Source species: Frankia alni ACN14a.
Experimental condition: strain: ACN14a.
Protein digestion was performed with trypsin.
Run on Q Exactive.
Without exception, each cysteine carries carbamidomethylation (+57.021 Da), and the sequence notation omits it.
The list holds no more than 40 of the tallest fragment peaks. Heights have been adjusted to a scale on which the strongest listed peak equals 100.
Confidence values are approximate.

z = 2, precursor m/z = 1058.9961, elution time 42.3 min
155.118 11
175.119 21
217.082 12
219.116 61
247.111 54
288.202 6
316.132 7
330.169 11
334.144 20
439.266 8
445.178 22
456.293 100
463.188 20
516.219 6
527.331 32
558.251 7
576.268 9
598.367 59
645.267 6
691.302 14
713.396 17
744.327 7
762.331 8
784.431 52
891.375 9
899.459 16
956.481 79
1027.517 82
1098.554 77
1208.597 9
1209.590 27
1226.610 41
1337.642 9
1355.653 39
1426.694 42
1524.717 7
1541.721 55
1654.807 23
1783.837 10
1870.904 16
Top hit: M[Oxidation]VSELDAEQAAGDADAAPALR [very strong]
Modifications: oxidation on M1; Theoretical neutral mass: 2115.9743 Da; Precursor mass error: +1.6 ppm; Intensity explained: 95%; Bonds covered: 18 of 20; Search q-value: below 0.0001; Protein match: Leucine-binding protein domain-containing protein (FRAAL5631, Q0RE48); Residues: 308-328; Residues the ladder does not order: M1-V2, P18-A19
Fragment matches:
- y1+, 175.119
- y2+, 288.202
- y4+, 456.293
- y5+, 527.331
- y6+, 598.367
- y7+, 713.396
- y8+, 784.431
- y9+, 899.459
- y10+, 956.481
- y11+, 1027.517
- y12+, 1098.554
- y13+, 1226.610
- y14+, 1355.653
- y15+, 1426.694
- y16+, 1541.721
- y17+, 1654.807
- y18+, 1783.837
- b2+, 247.111
- b3+, 334.144
- b4+, 463.188
- b5+, 576.268
- b6+, 691.302
- b7+, 762.331
- b8+, 891.375
- y4-NH3+, 439.266
- y13-H2O+, 1208.597
- y13-NH3+, 1209.590
- y14-H2O+, 1337.642
- b3-H2O+, 316.132
- b4-H2O+, 445.178
- b7-H2O+, 744.327
- a2+, 219.116
- int. SE, 217.082
- int. SEL, 330.169